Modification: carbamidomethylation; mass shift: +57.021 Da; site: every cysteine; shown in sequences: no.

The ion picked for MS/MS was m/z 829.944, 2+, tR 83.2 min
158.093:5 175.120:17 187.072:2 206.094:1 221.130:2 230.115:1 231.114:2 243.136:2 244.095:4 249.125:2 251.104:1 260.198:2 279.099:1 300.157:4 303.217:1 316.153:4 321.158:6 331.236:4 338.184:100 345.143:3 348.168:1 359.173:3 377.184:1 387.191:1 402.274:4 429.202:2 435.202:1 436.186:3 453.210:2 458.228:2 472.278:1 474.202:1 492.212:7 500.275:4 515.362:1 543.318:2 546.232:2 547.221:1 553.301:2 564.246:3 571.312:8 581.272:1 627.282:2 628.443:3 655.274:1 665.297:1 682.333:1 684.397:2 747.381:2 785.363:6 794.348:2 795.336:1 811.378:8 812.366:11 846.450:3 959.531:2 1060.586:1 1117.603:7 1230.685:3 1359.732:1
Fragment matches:
ion	m/z
b2	187.072
b3	300.157
y2	303.217
b4	429.202
y7	747.381
y8	846.450
y9	959.531
y10	1060.586
y11	1117.603
y12	1230.685
y13	1359.732
Call: DALELGTIVNASGDRK
Est. probability: 90%
Chemical formula: C69H119N21O26
Theoretical neutral mass: 1657.8635 Da
Share of listed intensity explained: 11%
Backbone bonds with an ion: 9 of 15
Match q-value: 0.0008
Neutral mass: 1657.873 Da
Order not fixed by the main ion series: D1-A2, N10-D14, R15-K16

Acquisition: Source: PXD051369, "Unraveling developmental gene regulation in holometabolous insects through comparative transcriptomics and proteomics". The biological material was derived from Bombyx mori. Sample conditions: material: whole animal; time: egg, freshly laid (white); stage: egg. The sample was digested using trypsin. Tandem mass spectra were obtained on Orbitrap Exploris 480 by means of HCD fragmentation.